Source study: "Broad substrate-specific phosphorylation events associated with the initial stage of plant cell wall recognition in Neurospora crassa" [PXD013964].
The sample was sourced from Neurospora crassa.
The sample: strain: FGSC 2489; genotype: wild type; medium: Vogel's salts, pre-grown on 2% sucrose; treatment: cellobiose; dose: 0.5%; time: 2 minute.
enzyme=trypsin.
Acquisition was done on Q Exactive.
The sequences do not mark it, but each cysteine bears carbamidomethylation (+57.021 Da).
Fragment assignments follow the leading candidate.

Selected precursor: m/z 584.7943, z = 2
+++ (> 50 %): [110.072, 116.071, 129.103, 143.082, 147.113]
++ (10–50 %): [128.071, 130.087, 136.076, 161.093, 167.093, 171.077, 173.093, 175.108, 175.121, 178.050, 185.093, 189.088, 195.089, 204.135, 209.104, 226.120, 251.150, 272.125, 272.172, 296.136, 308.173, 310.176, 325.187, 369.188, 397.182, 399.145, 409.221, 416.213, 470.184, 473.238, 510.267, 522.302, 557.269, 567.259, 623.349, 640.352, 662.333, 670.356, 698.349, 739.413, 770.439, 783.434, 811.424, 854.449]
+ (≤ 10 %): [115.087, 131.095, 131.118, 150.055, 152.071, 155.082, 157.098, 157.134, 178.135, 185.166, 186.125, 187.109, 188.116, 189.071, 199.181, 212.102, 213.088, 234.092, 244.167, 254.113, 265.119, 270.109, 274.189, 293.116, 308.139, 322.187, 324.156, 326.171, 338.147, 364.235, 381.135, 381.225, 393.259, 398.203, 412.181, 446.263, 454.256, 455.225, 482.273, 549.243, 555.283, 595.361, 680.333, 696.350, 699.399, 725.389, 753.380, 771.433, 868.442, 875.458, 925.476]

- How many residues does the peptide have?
  It contains 11 residues.

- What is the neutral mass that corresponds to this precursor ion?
  In daltons, 1167.574, from (m/z − 1.00728) × 2.

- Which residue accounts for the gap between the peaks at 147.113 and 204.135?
  The two peaks differ by 57.022; this matches glycine (G), residue mass 57.021.

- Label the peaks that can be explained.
  147.113: y1 +K, 204.135: y2 +G, 416.213: y4 +PD, 473.238: y5 +G, 699.399: y7 +LL, 770.439: y8 +A, 454.256: y9(2+) +H, 399.145: b3 +CTH, 470.184: b4 +A, 696.350: b6 +LL, 753.380: b7 +G, 129.103: y1-H2O, 130.087: y1-NH3, 186.125: y2-H2O, 187.109: y2-NH3, 398.203: y4-H2O, 455.225: y5-H2O, 381.135: b3-H2O, 234.092: a2, 270.109: internal GPD, 322.187: internal HAL, 110.072: imm. H

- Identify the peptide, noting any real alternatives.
  1. CTHALLGPDGK (prob. 0.99)

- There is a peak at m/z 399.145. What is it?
  m/z: 399.145 | Ion: b3 | Description: the first 3 residues (CTH), charge 1+